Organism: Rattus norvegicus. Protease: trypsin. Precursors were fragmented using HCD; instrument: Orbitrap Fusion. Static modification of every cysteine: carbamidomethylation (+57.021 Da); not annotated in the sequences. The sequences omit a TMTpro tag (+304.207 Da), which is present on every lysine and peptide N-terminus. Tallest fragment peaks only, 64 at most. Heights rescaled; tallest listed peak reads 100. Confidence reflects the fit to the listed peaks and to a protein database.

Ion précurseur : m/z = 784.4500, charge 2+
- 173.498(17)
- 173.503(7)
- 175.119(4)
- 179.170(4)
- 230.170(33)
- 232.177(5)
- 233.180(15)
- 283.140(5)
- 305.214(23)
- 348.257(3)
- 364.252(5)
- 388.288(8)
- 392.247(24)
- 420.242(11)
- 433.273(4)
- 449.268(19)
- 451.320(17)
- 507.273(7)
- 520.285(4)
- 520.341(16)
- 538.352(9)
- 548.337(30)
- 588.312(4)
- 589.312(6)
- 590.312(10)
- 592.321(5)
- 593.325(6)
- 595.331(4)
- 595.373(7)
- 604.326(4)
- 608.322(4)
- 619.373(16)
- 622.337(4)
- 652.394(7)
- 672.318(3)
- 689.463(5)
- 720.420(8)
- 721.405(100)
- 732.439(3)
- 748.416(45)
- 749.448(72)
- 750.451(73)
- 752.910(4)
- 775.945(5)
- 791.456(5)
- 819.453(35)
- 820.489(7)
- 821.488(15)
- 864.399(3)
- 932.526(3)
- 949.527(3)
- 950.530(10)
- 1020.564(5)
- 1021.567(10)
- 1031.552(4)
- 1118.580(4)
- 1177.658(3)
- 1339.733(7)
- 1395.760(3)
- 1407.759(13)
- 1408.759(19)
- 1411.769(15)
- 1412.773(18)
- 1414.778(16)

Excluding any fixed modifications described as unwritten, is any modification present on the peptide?
Negative.

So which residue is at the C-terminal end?
K, lysine.

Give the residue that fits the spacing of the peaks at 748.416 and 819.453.
The gap comes to 71.037. The residue that fits is alanine (A), residue mass 71.037.

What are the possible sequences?
#1 SGVAEAPGGSK, 0.99

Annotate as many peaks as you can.
  451.320 y1
  538.352 y2
  595.373 y3
  652.394 y4
  749.448 y5
  820.489 y6
  949.527 y7
  1020.564 y8
  392.247 b1
  449.268 b2
  548.337 b3
  619.373 b4
  748.416 b5
  819.453 b6
  364.252 a1
  520.341 a3
  720.420 a5
  791.456 a6
  775.945 parent-NH3++
  283.140 int. APGG
  305.214 cleaved tag